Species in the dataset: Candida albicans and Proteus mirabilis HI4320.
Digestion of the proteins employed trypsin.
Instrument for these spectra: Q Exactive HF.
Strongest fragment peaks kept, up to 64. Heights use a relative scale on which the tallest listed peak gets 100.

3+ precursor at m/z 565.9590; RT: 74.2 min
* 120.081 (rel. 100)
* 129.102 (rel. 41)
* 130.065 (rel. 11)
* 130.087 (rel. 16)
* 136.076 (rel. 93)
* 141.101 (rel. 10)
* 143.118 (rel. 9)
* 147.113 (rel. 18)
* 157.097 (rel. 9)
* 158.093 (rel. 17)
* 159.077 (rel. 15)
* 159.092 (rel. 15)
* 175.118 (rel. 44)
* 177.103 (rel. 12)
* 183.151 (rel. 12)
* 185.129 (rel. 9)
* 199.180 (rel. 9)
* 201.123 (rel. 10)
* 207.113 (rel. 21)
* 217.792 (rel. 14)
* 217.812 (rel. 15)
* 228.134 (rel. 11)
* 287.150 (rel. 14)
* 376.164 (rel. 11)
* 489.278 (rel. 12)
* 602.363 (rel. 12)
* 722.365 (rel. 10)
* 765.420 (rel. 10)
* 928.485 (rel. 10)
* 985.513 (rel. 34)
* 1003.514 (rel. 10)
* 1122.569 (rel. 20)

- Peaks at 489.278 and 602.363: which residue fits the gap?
  Gap: 113.085 | Match: leucine or isoleucine (L/I) | Residue mass: 113.084

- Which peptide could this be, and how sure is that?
  VGFNGVHGYYIQVSR
Certainty: confident
Competing matches: nothing close

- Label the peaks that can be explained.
  120.081 = imm. F; 136.076 = imm. Y; 175.118 = y(1); 129.102 = a(2); 985.513 = y(8); 1122.569 = y(9); 158.093 = y(1)-NH3; 489.278 = y(4); 602.363 = y(5); 376.164 = internal GFNG; 228.134 = internal QV; 765.420 = y(6); 928.485 = y(7); 157.097 = b(2)

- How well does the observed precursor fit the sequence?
  The deviation from the calculated m/z of 565.9582 is +1.3 ppm.

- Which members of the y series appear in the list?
  y1, y4, y5, y6, y7, y8 and y9.

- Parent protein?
  DNA mismatch repair protein MutS (mutS, B4F220, Proteus mirabilis), residues 466 to 480.

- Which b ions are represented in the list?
  b2.